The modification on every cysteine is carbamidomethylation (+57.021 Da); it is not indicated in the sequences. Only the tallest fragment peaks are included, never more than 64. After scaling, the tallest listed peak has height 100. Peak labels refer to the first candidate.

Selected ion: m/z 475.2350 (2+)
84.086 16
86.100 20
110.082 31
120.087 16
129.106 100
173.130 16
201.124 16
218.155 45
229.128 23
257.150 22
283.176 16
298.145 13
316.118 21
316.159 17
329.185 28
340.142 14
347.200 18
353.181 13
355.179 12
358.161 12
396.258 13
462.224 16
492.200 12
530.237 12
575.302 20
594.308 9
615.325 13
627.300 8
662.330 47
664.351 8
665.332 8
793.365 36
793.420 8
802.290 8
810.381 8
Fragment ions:
462.224 → y4
575.302 → y5
662.330 → y6
793.365 → y7
201.124 → y2-NH3
329.185 → y3-H2O
358.161 → LDE internal
Assignment: GVMSLDEAK
ID confidence: firm
Other candidates: none
Modified residues: none | Elemental formula: C39H68N10O15S | Calculated mass: 948.4586 Da | Precursor error: -3.4 ppm | Intensity explained: 25% | Bond coverage: 4 of 8 | Source protein: Flagellar hook-associated protein 2 (fliD, P96786) | Organism: Helicobacter pylori | Precursor neutral mass: 948.455 Da | Residues the ladder does not order: G1-V2, D6-K9

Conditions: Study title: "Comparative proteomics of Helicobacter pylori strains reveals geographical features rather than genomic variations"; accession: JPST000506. The sample: organism: Helicobacter pylori. Proteins were digested with trypsin.